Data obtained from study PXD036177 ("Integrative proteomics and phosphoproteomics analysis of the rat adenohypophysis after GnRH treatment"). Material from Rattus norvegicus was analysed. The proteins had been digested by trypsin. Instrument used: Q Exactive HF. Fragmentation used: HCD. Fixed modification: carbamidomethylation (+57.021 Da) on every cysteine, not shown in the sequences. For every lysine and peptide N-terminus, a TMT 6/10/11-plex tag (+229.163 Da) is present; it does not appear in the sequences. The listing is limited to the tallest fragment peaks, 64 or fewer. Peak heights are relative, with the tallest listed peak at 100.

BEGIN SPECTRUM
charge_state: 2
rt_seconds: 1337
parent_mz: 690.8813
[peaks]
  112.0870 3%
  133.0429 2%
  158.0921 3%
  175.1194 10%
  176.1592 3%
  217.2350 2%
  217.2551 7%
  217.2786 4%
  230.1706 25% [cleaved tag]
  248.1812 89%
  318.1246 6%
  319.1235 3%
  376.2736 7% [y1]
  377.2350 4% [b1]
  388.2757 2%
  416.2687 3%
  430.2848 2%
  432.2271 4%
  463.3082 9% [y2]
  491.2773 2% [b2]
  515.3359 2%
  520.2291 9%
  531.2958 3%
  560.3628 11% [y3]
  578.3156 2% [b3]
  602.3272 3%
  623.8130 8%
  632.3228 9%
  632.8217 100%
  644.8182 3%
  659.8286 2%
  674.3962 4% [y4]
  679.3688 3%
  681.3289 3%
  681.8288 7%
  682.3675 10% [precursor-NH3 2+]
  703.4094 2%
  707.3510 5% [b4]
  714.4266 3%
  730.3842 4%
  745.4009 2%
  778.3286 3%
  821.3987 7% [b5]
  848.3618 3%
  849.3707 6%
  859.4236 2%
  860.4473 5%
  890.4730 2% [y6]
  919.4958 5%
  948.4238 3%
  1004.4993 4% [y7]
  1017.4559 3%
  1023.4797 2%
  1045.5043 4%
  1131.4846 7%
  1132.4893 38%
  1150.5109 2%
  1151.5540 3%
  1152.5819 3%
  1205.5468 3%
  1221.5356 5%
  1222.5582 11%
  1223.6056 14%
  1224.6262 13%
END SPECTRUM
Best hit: FNSENPSK
How sure: good
Molecular formula: C55[13C]8H99N13[15N]2O19
Monoisotopic mass: 1379.7451 Da
Precursor mass error: +2.2 ppm
Explained intensity: 18%
Bond coverage: 7 of 7
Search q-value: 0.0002
Protein: Fetuin-B (Fetub, Q9QX79)
Protein positions: 179-186
Stretches of unproven order: none